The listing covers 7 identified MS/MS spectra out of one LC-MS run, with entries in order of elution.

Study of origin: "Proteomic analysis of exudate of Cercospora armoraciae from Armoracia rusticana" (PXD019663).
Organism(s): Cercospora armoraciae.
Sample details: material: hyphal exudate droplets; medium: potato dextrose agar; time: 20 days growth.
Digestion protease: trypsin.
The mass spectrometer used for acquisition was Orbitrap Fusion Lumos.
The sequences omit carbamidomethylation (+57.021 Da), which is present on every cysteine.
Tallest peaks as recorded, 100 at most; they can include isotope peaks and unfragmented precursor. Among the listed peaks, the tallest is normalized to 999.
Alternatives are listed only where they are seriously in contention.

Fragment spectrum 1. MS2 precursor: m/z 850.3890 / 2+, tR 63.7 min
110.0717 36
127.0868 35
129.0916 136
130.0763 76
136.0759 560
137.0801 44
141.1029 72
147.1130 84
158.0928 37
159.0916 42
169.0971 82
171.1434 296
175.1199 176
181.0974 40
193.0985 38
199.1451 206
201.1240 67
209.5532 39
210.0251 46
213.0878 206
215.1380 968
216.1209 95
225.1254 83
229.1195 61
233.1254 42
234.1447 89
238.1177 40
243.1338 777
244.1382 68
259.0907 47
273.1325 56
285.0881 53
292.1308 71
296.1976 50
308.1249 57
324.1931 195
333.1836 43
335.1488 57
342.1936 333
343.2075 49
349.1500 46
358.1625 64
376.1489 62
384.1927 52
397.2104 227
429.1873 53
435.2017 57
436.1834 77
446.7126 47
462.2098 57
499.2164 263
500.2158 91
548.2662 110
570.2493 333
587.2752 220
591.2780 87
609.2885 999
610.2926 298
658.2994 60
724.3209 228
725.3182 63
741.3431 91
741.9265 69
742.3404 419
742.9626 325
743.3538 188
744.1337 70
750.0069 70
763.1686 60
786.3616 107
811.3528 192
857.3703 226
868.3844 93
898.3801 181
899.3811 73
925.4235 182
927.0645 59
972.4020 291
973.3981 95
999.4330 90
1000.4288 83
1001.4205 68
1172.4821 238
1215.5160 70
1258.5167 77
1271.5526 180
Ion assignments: 136.0759 is imm(Y) | 137.0801 is imm(Y) M+1 | 147.1130 is y1 | 199.1451 is int VV | 201.1240 is int VE-CO | 213.0878 is int DP | 215.1380 is a2 | 225.1254 is b2-H2O | 229.1195 is int VE | 234.1447 is y2 | 243.1338 is b2 | 244.1382 is b2 M+1 | 259.0907 is int EE | 324.1931 is b3-H2O | 358.1625 is int VEE | 376.1489 is int PDY | 397.2104 is y3 | 591.2780 is y5-H2O | 609.2885 is y5 | 610.2926 is y5 M+1 | 724.3209 is y6 | 725.3182 is y6 M+1 | 811.3528 is y7 | 898.3801 is y8 | 899.3811 is y8 M+1 | 999.4330 is y9 | 1000.4288 is y9 M+1
Peptide call: EIVVEETSSDPDYSK isolated at M+2 0.90
Chemical formula: C72H112N16O31
Calculated mass: 1696.7679 Da
Share of listed intensity explained: 48%
Cleavages seen: 9 of 14
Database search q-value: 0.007

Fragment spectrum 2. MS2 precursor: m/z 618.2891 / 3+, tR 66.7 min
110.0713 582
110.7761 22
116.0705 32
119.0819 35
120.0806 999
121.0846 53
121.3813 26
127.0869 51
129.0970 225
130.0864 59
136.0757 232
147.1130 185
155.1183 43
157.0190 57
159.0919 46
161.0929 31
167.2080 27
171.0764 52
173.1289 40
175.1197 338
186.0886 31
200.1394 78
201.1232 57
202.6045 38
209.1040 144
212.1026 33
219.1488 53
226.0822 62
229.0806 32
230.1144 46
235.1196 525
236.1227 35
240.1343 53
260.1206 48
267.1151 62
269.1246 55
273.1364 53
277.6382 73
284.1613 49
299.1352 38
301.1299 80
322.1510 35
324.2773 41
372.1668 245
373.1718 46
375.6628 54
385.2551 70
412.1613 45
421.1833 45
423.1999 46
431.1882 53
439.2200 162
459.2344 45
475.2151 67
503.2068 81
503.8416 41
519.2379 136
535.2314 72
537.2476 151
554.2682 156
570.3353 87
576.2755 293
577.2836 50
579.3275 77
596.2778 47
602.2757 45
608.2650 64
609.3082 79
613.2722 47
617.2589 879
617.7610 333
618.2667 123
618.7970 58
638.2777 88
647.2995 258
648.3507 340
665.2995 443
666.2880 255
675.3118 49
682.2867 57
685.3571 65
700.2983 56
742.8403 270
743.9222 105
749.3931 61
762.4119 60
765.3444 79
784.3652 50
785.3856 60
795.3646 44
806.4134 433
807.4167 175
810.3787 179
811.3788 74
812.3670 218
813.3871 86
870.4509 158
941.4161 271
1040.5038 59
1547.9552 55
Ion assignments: 110.0713 is imm(H) | 120.0806 is imm(F) | 121.0846 is imm(F) M+1 | 130.0864 is y1-NH3 | 136.0757 is imm(Y) | 147.1130 is y1 | 209.1040 is int AH | 212.1026 is b4++ | 235.1196 is b2 | 236.1227 is b2 M+1 | 260.1206 is b5-H2O++ | 269.1246 is b5++ | 273.1364 is int HY-CO | 301.1299 is int HY | 322.1510 is b3 | 372.1668 is int YAH | 373.1718 is int YAH M+1 | 423.1999 is b4 | 431.1882 is int STNQ | 439.2200 is y3 | 503.2068 is int MYAH | 519.2379 is b5-H2O | 535.2314 is int YAHY | 537.2476 is b5 | 576.2755 is y4 | 577.2836 is y4 M+1 | 647.2995 is b6-H2O | 665.2995 is b6 | 675.3118 is int PSTNQF | 810.3787 is y6 | 811.3788 is y6 M+1 | 812.3670 is b7 | 941.4161 is y7
Peptide call: HPSTNQFVMYAHYEK isolated at M+1 0.99
Chemical formula: C84H118N22O24S
Calculated mass: 1850.8410 Da
Share of listed intensity explained: 47%
Cleavages seen: 11 of 14
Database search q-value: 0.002

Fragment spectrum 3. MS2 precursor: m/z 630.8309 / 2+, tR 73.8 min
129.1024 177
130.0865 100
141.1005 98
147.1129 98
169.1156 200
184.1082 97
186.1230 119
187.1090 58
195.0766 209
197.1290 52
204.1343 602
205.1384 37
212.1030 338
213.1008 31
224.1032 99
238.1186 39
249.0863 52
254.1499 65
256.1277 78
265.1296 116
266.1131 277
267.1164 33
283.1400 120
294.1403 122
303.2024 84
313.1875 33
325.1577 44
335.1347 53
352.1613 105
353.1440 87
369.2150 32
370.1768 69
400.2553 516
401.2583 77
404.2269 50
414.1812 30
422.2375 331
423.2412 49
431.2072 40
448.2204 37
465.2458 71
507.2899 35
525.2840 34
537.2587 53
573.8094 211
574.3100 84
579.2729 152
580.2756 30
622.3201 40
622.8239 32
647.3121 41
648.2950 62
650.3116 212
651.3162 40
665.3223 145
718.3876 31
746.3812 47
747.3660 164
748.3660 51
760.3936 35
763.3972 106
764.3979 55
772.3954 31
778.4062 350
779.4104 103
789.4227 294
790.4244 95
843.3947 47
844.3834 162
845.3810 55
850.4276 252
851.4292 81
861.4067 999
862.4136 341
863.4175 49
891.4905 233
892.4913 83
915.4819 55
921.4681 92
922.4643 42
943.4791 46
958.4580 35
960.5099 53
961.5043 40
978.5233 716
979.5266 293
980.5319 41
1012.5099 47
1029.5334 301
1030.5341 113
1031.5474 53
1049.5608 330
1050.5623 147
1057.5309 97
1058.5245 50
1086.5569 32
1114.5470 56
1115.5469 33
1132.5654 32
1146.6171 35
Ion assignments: 129.1024 is y1-H2O | 130.0865 is y1-NH3 | 147.1129 is y1 | 184.1082 is a2 | 186.1230 is y2-H2O | 187.1090 is y2-NH3 | 195.0766 is b2-NH3 | 197.1290 is int PV | 204.1343 is y2 | 205.1384 is y2 M+1 | 212.1030 is b2 | 238.1186 is int PAS-H2O | 254.1499 is int PVG | 256.1277 is int PAS | 265.1296 is b3-H2O | 266.1131 is b3-NH3 | 267.1164 is b3-NH3 M+1 | 283.1400 is b3 | 303.2024 is y3 | 352.1613 is b4-H2O | 353.1440 is b4-NH3 | 369.2150 is int PASL | 400.2553 is y4 | 401.2583 is y4 M+1 | 465.2458 is b5-H2O | 525.2840 is y10++ | 537.2587 is y5 | 573.8094 is y11++ | 574.3100 is y11++ M+1 | 622.3201 is p-NH3++ | 622.8239 is p-NH3++ M+1 | 647.3121 is y6-H2O | 648.2950 is y6-NH3 | 665.3223 is y6 | 760.3936 is y7-H2O | 778.4062 is y7 | 779.4104 is y7 M+1 | 843.3947 is b8-H2O | 844.3834 is b8-NH3 | 845.3810 is b8-NH3 M+1 | 861.4067 is b8 | 862.4136 is b8 M+1 | 863.4175 is b8 M+2 | 891.4905 is y8 | 892.4913 is y8 M+1 | 958.4580 is b9 | 960.5099 is y9-H2O | 978.5233 is y9 | 979.5266 is y9 M+1 | 980.5319 is y9 M+2 | 1029.5334 is a10 | 1030.5341 is a10 M+1 | 1049.5608 is y10 | 1050.5623 is y10 M+1 | 1057.5309 is b10 | 1086.5569 is a11 | 1114.5470 is b11 | 1115.5469 is b11 M+1 | 1146.6171 is y11
Peptide call: NPASLIQDPVGK plus a sodium ion in place of a proton (+21.982 Da), site not determined 0.90

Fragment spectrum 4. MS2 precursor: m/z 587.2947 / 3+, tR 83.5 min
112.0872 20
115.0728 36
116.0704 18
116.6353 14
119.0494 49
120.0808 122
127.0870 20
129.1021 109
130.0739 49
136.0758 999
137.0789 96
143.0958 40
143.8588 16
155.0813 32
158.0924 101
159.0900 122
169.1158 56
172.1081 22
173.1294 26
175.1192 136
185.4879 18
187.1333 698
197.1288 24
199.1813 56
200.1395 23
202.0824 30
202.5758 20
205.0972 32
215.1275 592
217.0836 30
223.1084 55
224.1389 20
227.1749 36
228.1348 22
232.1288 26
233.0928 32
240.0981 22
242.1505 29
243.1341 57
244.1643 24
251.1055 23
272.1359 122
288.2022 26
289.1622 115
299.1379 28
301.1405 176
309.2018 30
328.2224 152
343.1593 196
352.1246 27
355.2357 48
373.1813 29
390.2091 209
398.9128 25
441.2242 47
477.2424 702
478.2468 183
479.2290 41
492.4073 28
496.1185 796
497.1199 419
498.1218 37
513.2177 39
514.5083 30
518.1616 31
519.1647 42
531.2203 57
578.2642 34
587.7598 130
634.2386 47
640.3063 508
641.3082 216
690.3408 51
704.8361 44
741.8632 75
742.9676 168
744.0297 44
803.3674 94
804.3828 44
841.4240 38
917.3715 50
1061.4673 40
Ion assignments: 112.0872 is imm(R-NH3) | 136.0758 is imm(Y) | 137.0789 is imm(Y) M+1 | 158.0924 is y1-NH3 | 175.1192 is y1 | 197.1288 is b2-H2O | 202.0824 is int GGS | 272.1359 is y3-NH3 | 289.1622 is y3 | 328.2224 is b3 | 373.1813 is y4-NH3 | 390.2091 is y4 | 477.2424 is y5 | 478.2468 is y5 M+1 | 640.3063 is y6 | 641.3082 is y6 M+1 | 803.3674 is y7 | 1061.4673 is y11
Peptide call: TLLLEQGGGSYYSTGGR isolated at M+1 0.99
Chemical formula: C76H119N21O27
Calculated mass: 1757.8584 Da
Share of listed intensity explained: 41%
Cleavages seen: 8 of 16
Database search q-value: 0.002

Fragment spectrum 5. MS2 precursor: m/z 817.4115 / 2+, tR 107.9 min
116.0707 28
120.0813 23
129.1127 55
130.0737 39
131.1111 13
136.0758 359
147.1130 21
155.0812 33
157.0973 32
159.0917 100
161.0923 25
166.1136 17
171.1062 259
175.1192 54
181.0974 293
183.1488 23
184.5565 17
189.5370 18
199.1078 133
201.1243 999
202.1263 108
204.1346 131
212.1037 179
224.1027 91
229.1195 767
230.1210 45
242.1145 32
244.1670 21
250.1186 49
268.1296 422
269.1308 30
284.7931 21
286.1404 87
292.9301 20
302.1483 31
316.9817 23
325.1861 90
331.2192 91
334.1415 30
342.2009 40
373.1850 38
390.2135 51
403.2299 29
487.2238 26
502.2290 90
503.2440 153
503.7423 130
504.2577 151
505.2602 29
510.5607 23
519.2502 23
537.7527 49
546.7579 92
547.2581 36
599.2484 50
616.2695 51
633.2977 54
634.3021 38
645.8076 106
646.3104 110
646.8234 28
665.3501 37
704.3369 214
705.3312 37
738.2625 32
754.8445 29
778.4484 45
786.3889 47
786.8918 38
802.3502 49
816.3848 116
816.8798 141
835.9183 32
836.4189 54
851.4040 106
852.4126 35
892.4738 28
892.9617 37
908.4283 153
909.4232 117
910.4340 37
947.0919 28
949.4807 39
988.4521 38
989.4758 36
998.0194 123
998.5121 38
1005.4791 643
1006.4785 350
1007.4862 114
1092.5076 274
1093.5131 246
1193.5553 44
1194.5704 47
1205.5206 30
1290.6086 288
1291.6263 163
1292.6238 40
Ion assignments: 120.0813 is imm(F) | 147.1130 is y1 | 155.0812 is int PG | 159.0917 is imm(W) | 181.0974 is int PT-H2O | 199.1078 is int PT | 201.1243 is a2 | 202.1263 is a2 M+1 | 204.1346 is y2 | 224.1027 is int SPG-H2O | 229.1195 is b2 | 230.1210 is b2 M+1 | 242.1145 is int SPG | 268.1296 is int PTS-H2O | 269.1308 is int PTS-H2O M+1 | 286.1404 is int PTS | 302.1483 is int PGF | 342.2009 is b3 | 373.1850 is y3-NH3 | 390.2135 is y3 | 487.2238 is y4-NH3 | 502.2290 is int PGFAE | 503.2440 is y9++ | 503.7423 is y9++ M+1 | 504.2577 is y4 | 505.2602 is y4 M+1 | 537.7527 is y10-H2O++ | 546.7579 is y10++ | 547.2581 is y10++ M+1 | 616.2695 is y5-NH3 | 633.2977 is y5 | 634.3021 is y5 M+1 | 645.8076 is y12++ | 646.3104 is y12++ M+1 | 704.3369 is y6 | 851.4040 is y7 | 852.4126 is y7 M+1 | 908.4283 is y8 | 988.4521 is y9-NH3 | 1005.4791 is y9 | 1006.4785 is y9 M+1 | 1007.4862 is y9 M+2 | 1092.5076 is y10 | 1093.5131 is y10 M+1 | 1193.5553 is y11 | 1290.6086 is y12
Peptide call: DIIPTSPGFAENWGK isolated at M+2 0.99
Chemical formula: C75H110N18O23
Calculated mass: 1630.7991 Da
Share of listed intensity explained: 70%
Cleavages seen: 13 of 14
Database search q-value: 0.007

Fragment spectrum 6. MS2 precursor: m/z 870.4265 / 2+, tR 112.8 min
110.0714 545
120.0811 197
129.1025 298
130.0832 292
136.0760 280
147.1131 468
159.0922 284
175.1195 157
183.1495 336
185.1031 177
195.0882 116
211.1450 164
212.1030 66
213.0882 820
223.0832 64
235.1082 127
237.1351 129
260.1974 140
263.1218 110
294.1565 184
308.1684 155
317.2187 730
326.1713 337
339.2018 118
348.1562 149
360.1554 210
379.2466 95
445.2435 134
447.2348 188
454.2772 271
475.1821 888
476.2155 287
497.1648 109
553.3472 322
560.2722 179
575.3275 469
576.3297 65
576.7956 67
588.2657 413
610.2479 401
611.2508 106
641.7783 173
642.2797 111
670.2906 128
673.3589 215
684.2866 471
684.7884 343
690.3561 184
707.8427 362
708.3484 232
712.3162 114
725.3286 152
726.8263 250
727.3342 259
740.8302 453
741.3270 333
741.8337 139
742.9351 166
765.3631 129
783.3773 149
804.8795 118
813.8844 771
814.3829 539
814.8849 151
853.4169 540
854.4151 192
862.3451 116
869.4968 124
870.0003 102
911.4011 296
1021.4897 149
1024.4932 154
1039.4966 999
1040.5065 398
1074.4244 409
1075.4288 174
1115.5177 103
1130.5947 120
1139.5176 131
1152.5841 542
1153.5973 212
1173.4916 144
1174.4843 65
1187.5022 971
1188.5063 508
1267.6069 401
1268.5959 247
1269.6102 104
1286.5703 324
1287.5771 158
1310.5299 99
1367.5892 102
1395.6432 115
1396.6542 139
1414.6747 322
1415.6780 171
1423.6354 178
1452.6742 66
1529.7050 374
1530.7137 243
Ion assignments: 110.0714 is imm(H) | 120.0811 is imm(F) | 129.1025 is y1-H2O | 136.0760 is imm(Y) | 147.1131 is y1 | 159.0922 is imm(W) | 183.1495 is a2 | 195.0882 is int HG | 211.1450 is b2 | 213.0882 is int PD | 237.1351 is int VH | 260.1974 is y2 | 294.1565 is int VHG | 317.2187 is y3 | 326.1713 is b3 | 360.1554 is int PDF | 454.2772 is y4 | 475.1821 is int PDFD | 553.3472 is y5 | 560.2722 is a5 | 576.7956 is y9++ | 588.2657 is b5 | 690.3561 is y6 | 707.8427 is y11++ | 708.3484 is y11++ M+1 | 712.3162 is b11++ | 740.8302 is b12++ | 741.3270 is b12++ M+1 | 741.8337 is b12++ M+2 | 765.3631 is y12++ | 804.8795 is y13-H2O++ | 813.8844 is y13++ | 814.3829 is y13++ M+1 | 814.8849 is y13++ M+2 | 853.4169 is y7 | 854.4151 is y7 M+1 | 1021.4897 is y8-H2O | 1039.4966 is y8 | 1040.5065 is y8 M+1 | 1152.5841 is y9 | 1153.5973 is y9 M+1 | 1187.5022 is b9 | 1188.5063 is b9 M+1 | 1267.6069 is y10 | 1286.5703 is b10 | 1287.5771 is b10 M+1 | 1395.6432 is a11 | 1396.6542 is y11-H2O | 1414.6747 is y11 | 1415.6780 is y11 M+1 | 1423.6354 is b11 | 1529.7050 is y12 | 1530.7137 is y12 M+1
Peptide call: LPDFDIWYDVHGIK plus a sodium ion in place of a proton (+21.982 Da), site not determined 0.90

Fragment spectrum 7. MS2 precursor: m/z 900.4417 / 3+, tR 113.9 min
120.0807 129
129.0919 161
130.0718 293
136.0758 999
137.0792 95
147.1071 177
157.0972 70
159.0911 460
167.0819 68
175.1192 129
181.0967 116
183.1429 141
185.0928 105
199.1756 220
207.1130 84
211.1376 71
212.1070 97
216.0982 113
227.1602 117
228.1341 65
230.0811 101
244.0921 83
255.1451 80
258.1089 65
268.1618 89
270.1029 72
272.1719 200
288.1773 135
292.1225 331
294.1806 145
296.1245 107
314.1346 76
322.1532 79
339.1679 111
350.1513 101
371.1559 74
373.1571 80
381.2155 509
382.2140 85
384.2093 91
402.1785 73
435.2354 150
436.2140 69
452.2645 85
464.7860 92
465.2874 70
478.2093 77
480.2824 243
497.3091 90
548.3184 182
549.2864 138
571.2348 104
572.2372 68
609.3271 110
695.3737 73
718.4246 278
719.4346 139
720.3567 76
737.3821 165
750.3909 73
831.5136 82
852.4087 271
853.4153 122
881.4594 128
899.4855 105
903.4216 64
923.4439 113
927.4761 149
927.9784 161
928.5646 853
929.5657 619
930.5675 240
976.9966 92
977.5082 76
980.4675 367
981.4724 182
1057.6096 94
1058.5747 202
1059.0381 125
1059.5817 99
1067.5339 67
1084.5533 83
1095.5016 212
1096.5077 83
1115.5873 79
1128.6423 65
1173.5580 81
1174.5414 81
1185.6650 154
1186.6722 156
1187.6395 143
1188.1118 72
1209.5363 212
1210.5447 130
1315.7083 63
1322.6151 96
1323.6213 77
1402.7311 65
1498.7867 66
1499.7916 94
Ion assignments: 120.0807 is imm(F) | 136.0758 is imm(Y) | 137.0792 is imm(Y) M+1 | 159.0911 is imm(W) | 244.0921 is int DGA | 294.1806 is y2 | 381.2155 is y3 | 402.1785 is int NTW | 478.2093 is int WYQ | 480.2824 is y4 | 497.3091 is b5 | 609.3271 is y5 | 695.3737 is b7-NH3 | 720.3567 is y6-NH3 | 737.3821 is y6 | 852.4087 is y7 | 853.4153 is y7 M+1 | 881.4594 is b8-NH3 | 923.4439 is y8 | 980.4675 is y9 | 981.4724 is y9 M+1 | 1067.5339 is b9-NH3 | 1084.5533 is b9 | 1095.5016 is y10 | 1096.5077 is y10 M+1 | 1209.5363 is y11 | 1210.5447 is y11 M+1 | 1322.6151 is y12 | 1323.6213 is y12 M+1
Peptide call: LLGNVNTWWYQLNDGADQEVSFK isolated at M+2 0.98
Chemical formula: C123H177N31O38
Calculated mass: 2696.2871 Da
Share of listed intensity explained: 37%
Cleavages seen: 13 of 22
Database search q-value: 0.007